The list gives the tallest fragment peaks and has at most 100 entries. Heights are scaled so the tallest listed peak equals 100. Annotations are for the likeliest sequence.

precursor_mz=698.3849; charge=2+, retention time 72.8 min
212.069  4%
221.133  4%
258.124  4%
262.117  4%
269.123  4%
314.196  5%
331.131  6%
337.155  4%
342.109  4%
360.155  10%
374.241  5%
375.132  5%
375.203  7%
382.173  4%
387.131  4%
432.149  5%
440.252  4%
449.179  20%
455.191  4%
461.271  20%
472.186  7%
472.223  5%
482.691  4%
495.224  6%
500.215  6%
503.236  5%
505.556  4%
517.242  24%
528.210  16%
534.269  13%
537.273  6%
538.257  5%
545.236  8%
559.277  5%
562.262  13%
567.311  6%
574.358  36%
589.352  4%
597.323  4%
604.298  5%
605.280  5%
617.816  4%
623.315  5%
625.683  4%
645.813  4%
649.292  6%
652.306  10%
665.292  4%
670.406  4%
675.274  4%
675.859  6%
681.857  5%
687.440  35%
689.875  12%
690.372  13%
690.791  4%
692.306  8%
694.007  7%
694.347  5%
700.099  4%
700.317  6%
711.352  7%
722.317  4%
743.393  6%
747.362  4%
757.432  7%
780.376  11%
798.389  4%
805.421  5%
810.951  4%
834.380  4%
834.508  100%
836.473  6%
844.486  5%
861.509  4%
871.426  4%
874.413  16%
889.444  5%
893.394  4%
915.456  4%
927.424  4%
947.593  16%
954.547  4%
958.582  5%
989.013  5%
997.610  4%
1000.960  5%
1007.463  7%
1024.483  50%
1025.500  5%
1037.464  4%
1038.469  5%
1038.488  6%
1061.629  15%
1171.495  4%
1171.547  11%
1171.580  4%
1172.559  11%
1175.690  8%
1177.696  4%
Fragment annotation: 374.241 is y4, 461.271 is y5 +S, 574.358 is y6 +L, 687.440 is y7 +L, 834.508 is y8 +F, 947.593 is y9 +I, 1061.629 is y10 +N, 1175.690 is y11 +N, 449.179 is b4, 562.262 is b5 +I, 670.406 is y7-NH3, 432.149 is b4-NH3, 545.236 is b5-NH3, 692.306 is b6-NH3, 534.269 is a5, 689.875 is parent-NH3^2+, 375.203 is internal NIF, 690.372 is parent-NH3^2+ M+1
Best match: GYNNIFLLSGGLK
Probability correct: 0.99
Modified residues: none; Molecular formula: C65H102N16O18; Calculated mass: 1394.7558 Da; Intensity explained: 41%; Bonds covered: 8 of 12; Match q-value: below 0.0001; Residues the ladder does not order: G1-Y2, G10-K13

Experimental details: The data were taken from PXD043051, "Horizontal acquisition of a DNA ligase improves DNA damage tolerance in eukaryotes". Species: Adineta vaga. The sample: material: whole animal soluble protein extract. Proteins were cut into peptides with trypsin. Instrument | timsTOF Pro.